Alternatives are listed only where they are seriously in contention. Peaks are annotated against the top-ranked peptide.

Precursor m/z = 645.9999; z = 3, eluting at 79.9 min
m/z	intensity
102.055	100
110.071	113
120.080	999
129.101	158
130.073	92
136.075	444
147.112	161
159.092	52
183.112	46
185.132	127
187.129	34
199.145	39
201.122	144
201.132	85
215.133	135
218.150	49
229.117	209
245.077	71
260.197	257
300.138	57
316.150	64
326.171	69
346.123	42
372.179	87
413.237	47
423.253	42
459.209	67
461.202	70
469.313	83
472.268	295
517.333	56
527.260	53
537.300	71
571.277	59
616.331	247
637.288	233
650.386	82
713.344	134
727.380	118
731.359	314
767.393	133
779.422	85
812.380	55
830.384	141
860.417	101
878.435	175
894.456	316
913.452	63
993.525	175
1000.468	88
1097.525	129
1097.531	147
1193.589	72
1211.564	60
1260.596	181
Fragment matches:
- 147.112: y1+ +K
- 260.197: y2+ +L
- 423.253: y3+ +Y
- 537.300: y4+ +N
- 650.386: y5+ +L
- 779.422: y6+ +E
- 894.456: y7+ +D
- 993.525: y8+ +V
- 372.179: b3+ +IEE
- 830.384: b7+
- 129.101: y1-H2O+
- 812.380: b7-H2O+
- 346.123: int TDE
- 459.209: int ELTD
- 102.055: Imm-E
- 136.075: Imm-Y
Proposed sequence: IEELTDEIVDELNYLK
Assignment confidence: 99%
Modifications: none
Formula: C86H138N18O32
Precursor mass error: +2.8 ppm
Explained intensity: 30%
Backbone bonds with an ion: 10 of 15
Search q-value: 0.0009
Order not fixed by the main ion series: I1-E3, L4-E7

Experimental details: The sample was digested using trypsin.